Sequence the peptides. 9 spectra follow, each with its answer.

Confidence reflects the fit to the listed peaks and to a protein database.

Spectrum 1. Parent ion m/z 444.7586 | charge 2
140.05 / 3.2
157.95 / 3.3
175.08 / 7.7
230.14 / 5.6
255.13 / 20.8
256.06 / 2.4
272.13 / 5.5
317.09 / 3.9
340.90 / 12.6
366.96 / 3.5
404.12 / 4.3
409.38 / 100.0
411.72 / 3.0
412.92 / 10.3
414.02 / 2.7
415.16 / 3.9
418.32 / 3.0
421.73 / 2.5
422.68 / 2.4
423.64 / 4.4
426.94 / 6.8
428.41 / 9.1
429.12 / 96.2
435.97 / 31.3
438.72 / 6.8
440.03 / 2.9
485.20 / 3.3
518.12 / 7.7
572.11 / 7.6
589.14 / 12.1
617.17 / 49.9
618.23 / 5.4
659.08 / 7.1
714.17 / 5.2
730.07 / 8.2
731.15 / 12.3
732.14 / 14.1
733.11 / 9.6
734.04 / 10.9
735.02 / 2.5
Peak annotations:
y1 +R 175.08
y2 +P 272.13
y4 +GV 428.41
y5 +G 485.20
y6 +S 572.11
b1 +[TMT6plex]-S 317.09
b2 +S 404.12
b4 +GG 518.12
b5 +V 617.17
b6 +P 714.17
y1-NH3 157.95
y2-NH3 255.13
a5 589.14
parent-H2O^2 435.97
b5 iso1 618.23
ID: [TMT6plex]-SSGGVPR (99%)
Monoisotopic mass: 887.5028 Da
Intensity explained: 34%
Organism: Mus musculus
Order not shown by the fragments: none

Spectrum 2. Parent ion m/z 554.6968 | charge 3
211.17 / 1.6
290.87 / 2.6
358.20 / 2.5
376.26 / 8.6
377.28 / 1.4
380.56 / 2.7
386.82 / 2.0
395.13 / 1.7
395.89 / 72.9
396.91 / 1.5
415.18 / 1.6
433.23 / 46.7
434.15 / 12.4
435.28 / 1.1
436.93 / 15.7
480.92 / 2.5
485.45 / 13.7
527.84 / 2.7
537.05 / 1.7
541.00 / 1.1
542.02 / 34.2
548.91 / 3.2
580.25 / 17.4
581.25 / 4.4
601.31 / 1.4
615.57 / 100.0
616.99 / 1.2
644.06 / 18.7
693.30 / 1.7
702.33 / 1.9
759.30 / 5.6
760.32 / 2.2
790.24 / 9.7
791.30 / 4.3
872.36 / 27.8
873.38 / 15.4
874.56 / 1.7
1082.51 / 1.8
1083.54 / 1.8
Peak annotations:
y1 +K[TMT6plex] 376.26
y2 +G 433.23
y3 +F 580.25
y3^2 290.87
y5 +PL 790.24
y5^2 395.89
y7^2 +GL 480.92
b5 759.30
b5^2 380.56
b6 +L 872.36
b6^2 436.93
b7^2 +P 485.45
b8^2 +L 542.02
b9^2 +F 615.57
b10^2 +G 644.06
y1-H2O 358.20
y5-H2O^2 386.82
parent-H2O^3 548.91
y1 iso1 377.28
y2 iso1 434.15
y3 iso1 581.25
b5 iso1 760.32
y5 iso1 791.30
b6 iso1 873.38
ID: [TMT6plex]-LFLVGLPLFGK[TMT6plex] (99%)
Monoisotopic mass: 1661.0686 Da
Intensity explained: 95%
Organism: Mus musculus
Order not shown by the fragments: L1-V4

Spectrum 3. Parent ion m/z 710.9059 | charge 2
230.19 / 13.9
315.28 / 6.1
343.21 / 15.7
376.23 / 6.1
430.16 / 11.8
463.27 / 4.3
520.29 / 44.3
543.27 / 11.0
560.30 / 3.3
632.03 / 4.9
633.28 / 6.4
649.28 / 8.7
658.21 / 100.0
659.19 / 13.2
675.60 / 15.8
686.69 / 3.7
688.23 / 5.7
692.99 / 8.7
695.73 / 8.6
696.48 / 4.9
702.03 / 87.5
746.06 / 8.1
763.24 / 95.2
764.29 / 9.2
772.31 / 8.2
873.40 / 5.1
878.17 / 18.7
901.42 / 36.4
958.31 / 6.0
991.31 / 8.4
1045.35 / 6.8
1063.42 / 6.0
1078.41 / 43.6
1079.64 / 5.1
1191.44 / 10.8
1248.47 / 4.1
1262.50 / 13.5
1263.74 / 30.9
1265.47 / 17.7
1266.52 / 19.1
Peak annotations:
y1 +K[TMT6plex] 376.23
y2 +S 463.27
y3 +G 520.29
y4 +E 649.28
y5 +N 763.24
y6 +D 878.17
y7 +L 991.31
y8 +S 1078.41
b1 +[TMT6plex]-L 343.21
b2 +S 430.16
b3 +L 543.27
b4 +D 658.21
b5 +N 772.31
b6 +E 901.42
b7 +G 958.31
b8 +S 1045.35
y4-NH3 632.03
a1 315.28
a6 873.40
parent-H2O^2 702.03
b4 iso1 659.19
y5 iso1 764.29
ID: [TMT6plex]-LSLDNEGSK[TMT6plex] (99%)
Monoisotopic mass: 1419.7975 Da
Intensity explained: 75%
Organism: Mus musculus
Order not shown by the fragments: none

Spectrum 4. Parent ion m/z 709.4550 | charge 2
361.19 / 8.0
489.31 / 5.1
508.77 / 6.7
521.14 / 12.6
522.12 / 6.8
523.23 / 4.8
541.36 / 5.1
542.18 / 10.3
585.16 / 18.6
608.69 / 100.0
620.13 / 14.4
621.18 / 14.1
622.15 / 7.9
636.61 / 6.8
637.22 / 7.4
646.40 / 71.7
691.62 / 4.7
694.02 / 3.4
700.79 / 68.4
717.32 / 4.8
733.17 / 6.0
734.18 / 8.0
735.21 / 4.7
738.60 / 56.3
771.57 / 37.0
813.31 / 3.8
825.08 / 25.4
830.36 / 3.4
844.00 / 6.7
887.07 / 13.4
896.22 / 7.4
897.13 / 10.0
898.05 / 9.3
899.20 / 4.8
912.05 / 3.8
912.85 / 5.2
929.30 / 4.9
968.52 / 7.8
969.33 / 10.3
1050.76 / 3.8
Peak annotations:
y2 +IK[TMT6plex] 489.31
parent-H2O^2 700.79
ID: [TMT6plex]-SLASLVEIK[TMT6plex] (90%)
Monoisotopic mass: 1416.8958 Da
Intensity explained: 12%
Organism: Mus musculus
Order not shown by the fragments: S1-E7, I8-K9

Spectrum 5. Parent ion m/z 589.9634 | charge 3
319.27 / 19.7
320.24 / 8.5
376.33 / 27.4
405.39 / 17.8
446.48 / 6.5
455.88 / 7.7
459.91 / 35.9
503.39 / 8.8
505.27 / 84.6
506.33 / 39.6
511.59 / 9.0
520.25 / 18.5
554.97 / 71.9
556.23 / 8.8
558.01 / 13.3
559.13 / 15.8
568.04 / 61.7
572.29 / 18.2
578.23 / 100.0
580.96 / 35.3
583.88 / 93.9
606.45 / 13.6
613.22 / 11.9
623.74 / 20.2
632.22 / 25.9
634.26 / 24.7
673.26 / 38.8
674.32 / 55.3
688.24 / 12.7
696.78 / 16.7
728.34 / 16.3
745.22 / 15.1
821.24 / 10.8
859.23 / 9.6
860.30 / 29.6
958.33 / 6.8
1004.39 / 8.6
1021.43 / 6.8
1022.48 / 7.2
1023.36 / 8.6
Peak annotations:
y1 +K[TMT6plex] 376.33
y2 +E 505.27
y3 +E 634.26
b7^2 446.48
b8^2 +N 503.39
b9^2 +E 568.04
b10^2 +E 632.22
b11^2 +E 696.78
y5-NH3 860.30
parent-H2O^3 583.88
ID: [TMT6plex]-TGSSTNNNEEEK[TMT6plex] (90%)
Monoisotopic mass: 1766.8688 Da
Intensity explained: 36%
Organism: Mus musculus
Order not shown by the fragments: T1-N7

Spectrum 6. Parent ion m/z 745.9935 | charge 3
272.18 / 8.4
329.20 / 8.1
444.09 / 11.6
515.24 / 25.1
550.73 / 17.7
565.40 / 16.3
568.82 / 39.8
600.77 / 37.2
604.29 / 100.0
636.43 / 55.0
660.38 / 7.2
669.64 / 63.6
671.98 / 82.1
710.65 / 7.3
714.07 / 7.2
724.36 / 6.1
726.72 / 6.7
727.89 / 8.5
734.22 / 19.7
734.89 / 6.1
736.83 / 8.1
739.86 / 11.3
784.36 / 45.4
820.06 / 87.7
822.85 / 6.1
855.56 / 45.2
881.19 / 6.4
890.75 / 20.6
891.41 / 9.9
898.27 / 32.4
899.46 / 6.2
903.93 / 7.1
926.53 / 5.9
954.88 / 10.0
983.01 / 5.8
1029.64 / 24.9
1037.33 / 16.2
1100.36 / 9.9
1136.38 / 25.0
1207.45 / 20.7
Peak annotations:
y2 +PR 272.18
y3 +G 329.20
y4 +D 444.09
y8 898.27
y9^2 +M 515.24
y10 +A 1100.36
y10^2 550.73
y11^2 +V 600.77
b7 1037.33
b8 +V 1136.38
b8^2 568.82
b9 +A 1207.45
b9^2 604.29
b10^2 +M 669.64
b11^2 +N 726.72
b15^2 954.88
b16^2 +G 983.01
y8-NH3 881.19
y14-H2O^2 734.89
y7 or b12^2 784.36
parent-H2O^3 739.86
y8 iso1 899.46
ID: [TMT6plex]-FEEDDGDVAMNDPQDGPR (99%)
Monoisotopic mass: 2234.9589 Da
Intensity explained: 55%
Organism: Mus musculus
Order not shown by the fragments: F1-D7, D12-Q14, P17-R18

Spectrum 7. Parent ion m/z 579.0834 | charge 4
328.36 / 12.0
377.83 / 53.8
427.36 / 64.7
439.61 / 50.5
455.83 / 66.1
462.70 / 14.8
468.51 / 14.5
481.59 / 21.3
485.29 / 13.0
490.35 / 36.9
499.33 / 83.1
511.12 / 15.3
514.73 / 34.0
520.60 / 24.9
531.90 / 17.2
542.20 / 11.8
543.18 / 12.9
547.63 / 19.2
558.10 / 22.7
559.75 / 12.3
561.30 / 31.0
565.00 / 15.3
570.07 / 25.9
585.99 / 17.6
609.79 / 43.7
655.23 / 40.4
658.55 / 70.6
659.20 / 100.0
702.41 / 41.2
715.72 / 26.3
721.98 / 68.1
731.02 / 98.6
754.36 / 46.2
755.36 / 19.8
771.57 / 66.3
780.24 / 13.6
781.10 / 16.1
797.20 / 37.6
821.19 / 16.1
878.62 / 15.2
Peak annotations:
y4 490.35
y12^2 659.20
y12^3 439.61
y13^2 +S 702.41
y14^2 +G 731.02
y15^2 +V 780.24
y15^3 520.60
b3 +[TMT6plex]-AQL 542.20
b4 +L 655.23
b5 +V 754.36
b5 iso1 755.36
ID: [TMT6plex]-AQLLVVGSPGPVPHLELSDR (90%)
Monoisotopic mass: 2312.3055 Da
Intensity explained: 34%
Organism: Mus musculus
Order not shown by the fragments: A1-L3, P9-E16, L17-R20

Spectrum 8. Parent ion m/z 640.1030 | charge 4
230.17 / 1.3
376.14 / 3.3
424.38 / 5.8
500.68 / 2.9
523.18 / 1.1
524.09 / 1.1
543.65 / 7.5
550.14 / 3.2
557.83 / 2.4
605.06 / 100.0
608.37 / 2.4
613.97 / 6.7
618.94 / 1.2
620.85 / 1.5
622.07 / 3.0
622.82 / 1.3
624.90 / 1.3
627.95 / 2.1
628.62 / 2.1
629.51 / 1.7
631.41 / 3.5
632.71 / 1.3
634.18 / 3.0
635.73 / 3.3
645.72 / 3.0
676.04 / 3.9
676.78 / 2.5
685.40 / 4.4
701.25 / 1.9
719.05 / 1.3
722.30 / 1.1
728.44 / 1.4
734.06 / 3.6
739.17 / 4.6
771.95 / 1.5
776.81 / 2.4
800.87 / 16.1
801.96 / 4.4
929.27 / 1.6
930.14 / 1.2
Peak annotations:
y6 or b5 800.87
ID: [TMT6plex]-ILASWEENDRVQSGGGPRK[TMT6plex] (99%)
Monoisotopic mass: 2556.3814 Da
Intensity explained: 7%
Organism: Mus musculus
Order not shown by the fragments: I1-K19

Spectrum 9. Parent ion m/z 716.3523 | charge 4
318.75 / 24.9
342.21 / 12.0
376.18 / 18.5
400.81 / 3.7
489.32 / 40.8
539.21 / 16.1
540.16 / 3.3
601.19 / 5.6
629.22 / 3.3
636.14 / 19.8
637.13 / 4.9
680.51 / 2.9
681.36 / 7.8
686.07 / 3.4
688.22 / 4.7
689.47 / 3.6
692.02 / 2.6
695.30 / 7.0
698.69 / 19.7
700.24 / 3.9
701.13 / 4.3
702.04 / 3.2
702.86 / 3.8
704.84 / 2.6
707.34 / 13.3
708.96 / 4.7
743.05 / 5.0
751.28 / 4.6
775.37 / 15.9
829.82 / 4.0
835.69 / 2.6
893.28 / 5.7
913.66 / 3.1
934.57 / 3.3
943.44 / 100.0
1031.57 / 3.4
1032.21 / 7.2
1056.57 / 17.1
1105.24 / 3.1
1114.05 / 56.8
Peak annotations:
y1 +K[TMT6plex] 376.18
y2 +Y 539.21
y3 +P 636.14
y3^2 318.75
y4 +D 751.28
y6^2 +PE 489.32
y12^2 893.28
b4 701.13
b13^2 943.44
b15^2 +PE 1056.57
b16^2 +D 1114.05
y2 iso1 540.16
y3 iso1 637.13
ID: [TMT6plex]-ENNNVNYDWIHWAPEDPYK[TMT6plex] (99%)
Monoisotopic mass: 2861.3815 Da
Intensity explained: 67%
Order not shown by the fragments: E1-N4, V5-Y7, D8-A13, P14-E15

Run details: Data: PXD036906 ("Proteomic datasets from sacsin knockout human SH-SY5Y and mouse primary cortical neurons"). This one is from Mus musculus. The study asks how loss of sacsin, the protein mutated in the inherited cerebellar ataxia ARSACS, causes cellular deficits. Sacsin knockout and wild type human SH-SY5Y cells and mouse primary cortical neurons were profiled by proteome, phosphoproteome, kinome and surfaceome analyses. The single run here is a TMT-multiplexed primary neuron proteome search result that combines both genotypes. The protein sample was treated with trypsin for digestion. Fragmentation was done with CID. MS2 resolution: low (0.5 m/z tolerance).